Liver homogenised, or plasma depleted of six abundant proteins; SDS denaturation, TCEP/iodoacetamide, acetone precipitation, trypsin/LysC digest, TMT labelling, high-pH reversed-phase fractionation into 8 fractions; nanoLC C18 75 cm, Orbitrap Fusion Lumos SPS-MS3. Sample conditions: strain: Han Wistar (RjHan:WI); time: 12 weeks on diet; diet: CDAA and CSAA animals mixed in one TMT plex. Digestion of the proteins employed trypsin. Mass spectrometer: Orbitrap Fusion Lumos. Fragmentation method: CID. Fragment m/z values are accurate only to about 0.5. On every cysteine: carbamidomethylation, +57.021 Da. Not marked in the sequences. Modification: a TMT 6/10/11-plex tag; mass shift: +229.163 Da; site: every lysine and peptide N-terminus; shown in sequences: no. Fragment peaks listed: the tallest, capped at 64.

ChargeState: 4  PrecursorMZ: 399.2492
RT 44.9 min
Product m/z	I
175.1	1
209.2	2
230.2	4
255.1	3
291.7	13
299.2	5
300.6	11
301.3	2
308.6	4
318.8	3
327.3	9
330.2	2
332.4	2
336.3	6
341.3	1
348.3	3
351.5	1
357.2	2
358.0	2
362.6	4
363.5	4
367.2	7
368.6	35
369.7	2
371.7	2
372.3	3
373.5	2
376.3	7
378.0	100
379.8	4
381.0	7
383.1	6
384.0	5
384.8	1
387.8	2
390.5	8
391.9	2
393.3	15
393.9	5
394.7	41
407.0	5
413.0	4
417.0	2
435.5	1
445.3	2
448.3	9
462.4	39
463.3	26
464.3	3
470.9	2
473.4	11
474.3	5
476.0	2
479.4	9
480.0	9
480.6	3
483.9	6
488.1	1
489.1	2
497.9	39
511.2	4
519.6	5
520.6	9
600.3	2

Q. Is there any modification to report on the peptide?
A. No modification to report.

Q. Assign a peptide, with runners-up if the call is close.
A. KQAHAHSK, very strong, 99%

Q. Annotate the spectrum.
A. 300.6 = y3(2+), 327.3 = y4-H2O(2+), 376.3 = y1, 378.0 = b6(3+), 394.7 = p-H2O(4+), 462.4 = b4(2+), 497.9 = b5(2+)

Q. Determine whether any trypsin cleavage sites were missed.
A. Number missed: 1, directly after K1.

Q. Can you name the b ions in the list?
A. b4, b5 and b6.